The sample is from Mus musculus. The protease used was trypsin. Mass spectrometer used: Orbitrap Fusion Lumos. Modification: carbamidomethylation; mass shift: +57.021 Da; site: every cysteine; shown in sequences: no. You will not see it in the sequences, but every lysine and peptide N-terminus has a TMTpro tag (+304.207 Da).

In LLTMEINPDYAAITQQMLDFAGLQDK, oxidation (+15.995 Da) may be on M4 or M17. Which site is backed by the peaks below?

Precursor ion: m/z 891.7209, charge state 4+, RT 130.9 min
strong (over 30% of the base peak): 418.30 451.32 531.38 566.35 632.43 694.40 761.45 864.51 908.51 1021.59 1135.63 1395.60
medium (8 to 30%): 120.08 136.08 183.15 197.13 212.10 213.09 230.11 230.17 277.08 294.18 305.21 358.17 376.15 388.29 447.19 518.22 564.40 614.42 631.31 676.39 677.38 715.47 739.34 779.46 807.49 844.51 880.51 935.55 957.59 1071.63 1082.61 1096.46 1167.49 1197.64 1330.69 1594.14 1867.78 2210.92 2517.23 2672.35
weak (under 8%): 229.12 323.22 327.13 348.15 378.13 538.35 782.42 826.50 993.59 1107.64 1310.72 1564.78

Localization to M4 is in line with b5 at 908.51, b6 at 1021.59 and b7 at 1135.63; localization to M17 is not. Answer: M4 (LLTM[Oxidation]EINPDYAAITQQMLDFAGLQDK).

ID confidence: 0.99
Matched peaks: {"120.08": "imm. F", "136.08": "imm. Y", "212.10": "internal NP", "213.09": "internal PD", "229.12": "internal LD", "230.11": "internal TQ", "277.08": "internal M[Oxidation]E", "305.21": "cleaved tag", "327.13": "internal NPD", "358.17": "internal TQQ", "376.15": "internal PDY", "378.13": "internal TM[Oxidation]E", "418.30": "b1", "447.19": "internal PDYA", "451.32": "y1", "518.22": "internal PDYAA", "531.38": "b2", "566.35": "y2", "614.42": "b3-H2O", "631.31": "internal PDYAAI", "632.43": "b3", "676.39": "y3-H2O", "677.38": "y3-NH3", "694.40": "y3", "715.47": "b4-CH4SO", "761.45": "b4-H2O", "779.46": "b4", "807.49": "y4", "844.51": "b5-CH4SO", "864.51": "y5", "880.51": "a5", "908.51": "b5", "935.55": "y6", "957.59": "b6-CH4SO", "993.59": "a6", "1021.59": "b6", "1071.63": "b7-CH4SO", "1082.61": "y7", "1107.64": "a7", "1135.63": "b7", "1197.64": "y8", "1310.72": "y9", "1330.69": "b9-NH3", "1564.78": "b11-NH3"}